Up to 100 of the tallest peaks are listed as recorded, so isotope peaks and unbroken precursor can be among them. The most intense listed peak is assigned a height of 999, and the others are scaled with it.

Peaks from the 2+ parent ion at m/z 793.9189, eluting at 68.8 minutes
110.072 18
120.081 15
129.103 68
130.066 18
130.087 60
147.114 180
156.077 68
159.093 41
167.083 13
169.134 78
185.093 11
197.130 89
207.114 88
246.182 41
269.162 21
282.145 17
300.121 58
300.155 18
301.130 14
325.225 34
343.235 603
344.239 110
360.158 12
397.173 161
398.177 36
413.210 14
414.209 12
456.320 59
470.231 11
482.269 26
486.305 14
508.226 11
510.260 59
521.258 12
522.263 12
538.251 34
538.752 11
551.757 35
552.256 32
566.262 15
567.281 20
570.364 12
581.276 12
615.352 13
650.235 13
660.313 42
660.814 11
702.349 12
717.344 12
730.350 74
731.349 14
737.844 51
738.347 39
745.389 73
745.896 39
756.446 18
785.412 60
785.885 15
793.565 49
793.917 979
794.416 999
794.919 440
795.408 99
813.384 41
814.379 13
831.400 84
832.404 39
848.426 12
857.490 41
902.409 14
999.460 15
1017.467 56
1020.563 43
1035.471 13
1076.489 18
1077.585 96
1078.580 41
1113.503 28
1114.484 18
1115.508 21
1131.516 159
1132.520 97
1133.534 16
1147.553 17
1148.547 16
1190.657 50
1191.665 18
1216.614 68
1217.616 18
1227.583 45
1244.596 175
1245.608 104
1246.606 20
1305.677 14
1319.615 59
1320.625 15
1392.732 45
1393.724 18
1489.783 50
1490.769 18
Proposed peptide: PPSDLGYTWNIPVK [confident]
Chemical formula: C75H111N17O21
Matched intensity: 84%
Bonds covered: 13 of 13
Protein: Glutamyl aminopeptidase (ENPEP, Q07075)
Organism: Homo sapiens
Marked peaks:
- 129.103: y1-H2O
- 130.087: y1-NH3
- 147.114: y1
- 159.093: imm. W
- 167.083: internal PS-H2O
- 169.134: internal PV-CO
- 185.093: internal PS
- 197.130: internal PV
- 246.182: y2
- 282.145: b3
- 300.121: internal PSD
- 301.130: internal WN
- 325.225: y3-H2O
- 343.235: y3
- 344.239: y3+i
- 397.173: b4
- 398.177: b4+i
- 456.320: y4
- 510.260: b5
- 567.281: b6
- 570.364: y5
- 702.349: a7
- 730.350: b7
- 731.349: b7+i
- 745.389: y13^2
- 745.896: y13^2+i
- 756.446: y6
- 785.412: parent-NH3^2
- 793.917: parent^2
- 794.416: parent^2+i
- 794.919: parent^2+2i
- 813.384: b8-H2O
- 831.400: b8
- 832.404: b8+i
- 857.490: y7
- 999.460: b9-H2O
- 1017.467: b9
- 1020.563: y8
- 1077.585: y9
- 1078.580: y9+i
- 1113.503: b10-H2O
- 1114.484: b10-NH3
- 1131.516: b10
- 1132.520: b10+i
- 1190.657: y10
- 1191.665: y10+i
- 1216.614: a11
- 1217.616: a11+i
- 1227.583: b11-NH3
- 1244.596: b11
- 1245.608: b11+i
- 1246.606: b11+2i
- 1305.677: y11
- 1392.732: y12
- 1393.724: y12+i
- 1489.783: y13

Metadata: Biological source: Homo sapiens. Precursors were fragmented using HCD.